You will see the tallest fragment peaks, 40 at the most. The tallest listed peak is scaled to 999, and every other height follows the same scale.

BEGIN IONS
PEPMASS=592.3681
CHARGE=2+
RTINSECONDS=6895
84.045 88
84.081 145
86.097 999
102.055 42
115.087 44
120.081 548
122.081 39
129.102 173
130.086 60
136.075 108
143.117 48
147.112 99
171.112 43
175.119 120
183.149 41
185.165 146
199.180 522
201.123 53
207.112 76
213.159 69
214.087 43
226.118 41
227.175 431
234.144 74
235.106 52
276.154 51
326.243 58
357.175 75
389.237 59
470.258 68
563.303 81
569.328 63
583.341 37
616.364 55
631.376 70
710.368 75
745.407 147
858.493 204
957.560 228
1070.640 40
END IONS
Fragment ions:
147.112 y1 +K
276.154 y2 +E
389.237 y3 +I
616.364 y5 +NL
745.407 y6 +E
858.493 y7 +I
957.560 y8 +V
1070.640 y9 +L
227.175 b2 +IL
326.243 b3 +V
129.102 y1-H2O
130.086 y1-NH3
199.180 a2
185.165 int(LV-CO)
213.159 int(LV)
357.175 int(IEN)
470.258 int(IENL)
84.045 imm(E-H2O)
84.081 imm(K-NH3)
86.097 imm(L/I)
102.055 imm(E)
Proposed peptides:
#1 ILVIENLIEK | very strong
Elemental formula: C55H98N12O16 | Calculated mass: 1182.7224 Da | Error: -0.6 ppm | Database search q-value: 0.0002 | Protein: Phosphoglycerate kinase (PANT1444_LOCUS7627, A0A7S0HHM6) | Protein positions: 237-246 | Stretches of unproven order: N6-L7

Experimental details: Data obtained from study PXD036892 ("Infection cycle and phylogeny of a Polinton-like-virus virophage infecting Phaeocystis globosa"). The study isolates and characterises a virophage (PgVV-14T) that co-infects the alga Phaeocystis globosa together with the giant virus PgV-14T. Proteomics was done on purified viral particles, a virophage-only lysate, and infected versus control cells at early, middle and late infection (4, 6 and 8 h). Conditions of this sample: method: Q Exactive HF. The protease used was trypsin. These are HCD spectra.